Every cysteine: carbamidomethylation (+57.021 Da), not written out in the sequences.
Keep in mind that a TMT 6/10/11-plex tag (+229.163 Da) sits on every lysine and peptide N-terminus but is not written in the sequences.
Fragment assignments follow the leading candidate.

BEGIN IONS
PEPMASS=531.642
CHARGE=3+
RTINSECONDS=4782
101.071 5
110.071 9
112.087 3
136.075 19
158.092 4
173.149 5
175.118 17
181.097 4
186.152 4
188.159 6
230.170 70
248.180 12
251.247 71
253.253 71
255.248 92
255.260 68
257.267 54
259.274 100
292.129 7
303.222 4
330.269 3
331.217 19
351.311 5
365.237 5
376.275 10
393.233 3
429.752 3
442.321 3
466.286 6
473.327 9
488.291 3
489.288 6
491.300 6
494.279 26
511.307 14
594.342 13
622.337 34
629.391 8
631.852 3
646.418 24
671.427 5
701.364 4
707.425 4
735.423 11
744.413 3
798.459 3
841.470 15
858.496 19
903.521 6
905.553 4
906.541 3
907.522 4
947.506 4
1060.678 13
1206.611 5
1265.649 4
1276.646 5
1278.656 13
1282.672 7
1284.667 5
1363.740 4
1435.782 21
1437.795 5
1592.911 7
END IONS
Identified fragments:
175.118: y1 +R
646.418: y3 +NK
858.496: y5 +PD
429.752: y5^2
631.852: y8^2 +YQL
331.217: b1 +T
494.279: b2 +Y
622.337: b3 +Q
735.423: b4 +L
947.506: b6 +PD
158.092: y1-17
629.391: y3-17
744.413: y4-17
841.470: y5-17
303.222: a1
466.286: a2
594.342: a3
707.425: a4
1592.911: precursor
101.071: imm Q
112.087: imm R-17
136.075: imm Y
230.170: intact tag
Leading candidate: TYQLPDNKR
Estimated probability: 0.99
Modified residues: only the fixed ones
Bond coverage: 6 of 8
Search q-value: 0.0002
Protein: Dipeptidyl peptidase 1 (MGAL_10B025597, A0A8B6HD04)
Precursor neutral mass: 1591.904 Da

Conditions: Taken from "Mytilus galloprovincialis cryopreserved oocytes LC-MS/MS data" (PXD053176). The biological source of the sample is Mytilus galloprovincialis. Recorded for this sample: material: oocytes; multiplexed conditions: seawater control, DMSO 1.5 M, ethylene glycol 1.5 M, each cryoprotectant with flash freezing or monitored slow freezing; fraction: 5. Proteins were digested with trypsin. MS instrument: LTQ Orbitrap Elite.